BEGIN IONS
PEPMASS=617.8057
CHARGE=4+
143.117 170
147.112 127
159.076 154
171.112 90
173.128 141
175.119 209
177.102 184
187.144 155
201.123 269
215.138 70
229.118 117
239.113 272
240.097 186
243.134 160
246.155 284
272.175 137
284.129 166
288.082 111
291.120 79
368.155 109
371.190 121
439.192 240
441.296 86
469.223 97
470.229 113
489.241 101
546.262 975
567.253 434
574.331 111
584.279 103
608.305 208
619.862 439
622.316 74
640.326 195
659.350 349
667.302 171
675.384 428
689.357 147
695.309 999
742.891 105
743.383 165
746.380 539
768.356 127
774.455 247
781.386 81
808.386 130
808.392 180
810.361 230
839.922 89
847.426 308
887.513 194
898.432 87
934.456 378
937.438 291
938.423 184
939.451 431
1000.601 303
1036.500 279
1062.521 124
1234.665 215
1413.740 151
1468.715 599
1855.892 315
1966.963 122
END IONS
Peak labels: int. LG-CO at 143.117 | int. LG at 171.112 | int. SL-CO at 173.128 | y1+ at 175.119 | int. SL at 201.123 | int. LE-CO at 215.138 | int. EV at 229.118 | a2+ at 239.113 | int. LE at 243.134 | y2+ at 246.155 | b5++ at 284.129 | b3+ at 368.155 | int. QLE at 371.190 | b4+ at 439.192 | b8++ at 469.223 | y4+ at 489.241 | y5+ at 546.262 | b5+ at 567.253 | y6+ at 659.350 | b6+ at 695.309 | y7+ at 746.380 | b7+ at 808.392 | y8+ at 847.426 | y9+ at 934.456 | b8+ at 937.438 | b9+ at 1036.500 | y10+ at 1062.521
Leading candidate: HETAQQLEVLEQQSTSLGQDAR
P(correct): 98%
Modifications: none; Formula: C101H166N32O40; Theoretical neutral mass: 2467.1939 Da; Share of listed intensity explained: 52%; Organism: Homo sapiens; Measured neutral mass: 2467.194 Da; Stretches of unproven order: H1-T3, L10-Q12, Q19-D20

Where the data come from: Species of origin: Homo sapiens. The digestion used trypsin. The mass spectrometer used for acquisition was Q Exactive.